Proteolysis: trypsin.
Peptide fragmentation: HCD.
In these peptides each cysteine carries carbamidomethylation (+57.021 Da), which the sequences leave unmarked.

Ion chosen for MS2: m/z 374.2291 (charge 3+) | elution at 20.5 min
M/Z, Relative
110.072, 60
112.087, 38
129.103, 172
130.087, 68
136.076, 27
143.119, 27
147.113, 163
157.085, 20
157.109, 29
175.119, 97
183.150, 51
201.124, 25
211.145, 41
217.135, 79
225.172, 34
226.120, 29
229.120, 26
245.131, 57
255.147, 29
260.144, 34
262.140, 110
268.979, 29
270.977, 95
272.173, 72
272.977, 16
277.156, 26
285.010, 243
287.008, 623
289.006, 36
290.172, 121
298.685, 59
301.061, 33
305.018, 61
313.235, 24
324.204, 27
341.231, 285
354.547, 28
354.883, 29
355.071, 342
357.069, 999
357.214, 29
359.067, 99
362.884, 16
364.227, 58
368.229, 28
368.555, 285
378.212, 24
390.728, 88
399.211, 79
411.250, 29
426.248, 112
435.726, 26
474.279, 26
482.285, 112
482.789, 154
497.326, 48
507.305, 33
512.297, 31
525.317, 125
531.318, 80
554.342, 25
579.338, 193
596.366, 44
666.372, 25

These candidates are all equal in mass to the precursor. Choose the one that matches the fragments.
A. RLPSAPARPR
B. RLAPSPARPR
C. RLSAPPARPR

B

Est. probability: 99%
Annotated peaks: 112.087 -> immonium R-NH3, 157.109 -> y1-H2O, 175.119 -> y1, 255.147 -> y2-NH3, 272.173 -> y2, 290.172 -> y5-NH3²⁺, 298.685 -> y5²⁺, 313.235 -> a3, 324.204 -> b3-NH3, 341.231 -> b3, 368.229 -> prec-H2O³⁺, 368.555 -> prec-NH3³⁺, 390.728 -> y7²⁺, 411.250 -> y3-NH3, 426.248 -> y8²⁺, 474.279 -> y9-NH3²⁺, 482.285 -> y4-NH3, 482.789 -> y9²⁺, 507.305 -> b5-H2O, 525.317 -> b5, 579.338 -> y5-NH3, 596.366 -> y5, 666.372 -> y6-NH3